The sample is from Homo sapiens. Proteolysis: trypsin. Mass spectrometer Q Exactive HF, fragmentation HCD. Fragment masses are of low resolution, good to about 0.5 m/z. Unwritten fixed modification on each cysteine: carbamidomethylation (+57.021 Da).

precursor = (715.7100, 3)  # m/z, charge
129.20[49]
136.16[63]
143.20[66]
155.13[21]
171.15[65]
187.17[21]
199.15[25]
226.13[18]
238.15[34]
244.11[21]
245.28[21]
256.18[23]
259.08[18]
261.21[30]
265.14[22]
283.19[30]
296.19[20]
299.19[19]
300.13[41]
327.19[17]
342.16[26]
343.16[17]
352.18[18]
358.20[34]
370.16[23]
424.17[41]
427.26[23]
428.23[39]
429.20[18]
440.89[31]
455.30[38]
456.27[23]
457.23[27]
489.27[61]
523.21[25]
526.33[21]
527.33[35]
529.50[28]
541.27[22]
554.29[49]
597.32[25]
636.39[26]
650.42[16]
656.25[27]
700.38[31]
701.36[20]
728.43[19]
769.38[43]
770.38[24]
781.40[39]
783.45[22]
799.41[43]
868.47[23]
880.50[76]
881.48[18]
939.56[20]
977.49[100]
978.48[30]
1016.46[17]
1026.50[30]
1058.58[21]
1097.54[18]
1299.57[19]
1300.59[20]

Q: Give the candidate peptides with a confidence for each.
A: EELKDLAPGTNPPFLVYNK, 0.99

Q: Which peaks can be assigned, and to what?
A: 977.49 -> y8 | 880.50 -> y7 | 136.16 -> immonium Y | 489.27 -> y8(2+) | 799.41 -> b7 | 424.17 -> y3 | 781.40 -> b7-H2O | 700.38 -> a6 or y13-H2O(2+) | 440.89 -> y7(2+) | 261.21 -> y2 | 978.48 -> y8 13C | 636.39 -> y5 | 597.32 -> b5-H2O or y10(2+) | 523.21 -> y4 | 868.47 -> a8 | 783.45 -> y6 | 244.11 -> y2-NH3 | 728.43 -> b6 | 259.08 -> b2 | 881.48 -> y7 13C

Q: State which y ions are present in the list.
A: y2, y3, y4, y5, y6, y7 and y8.

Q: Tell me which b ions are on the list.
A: b2, b6 and b7.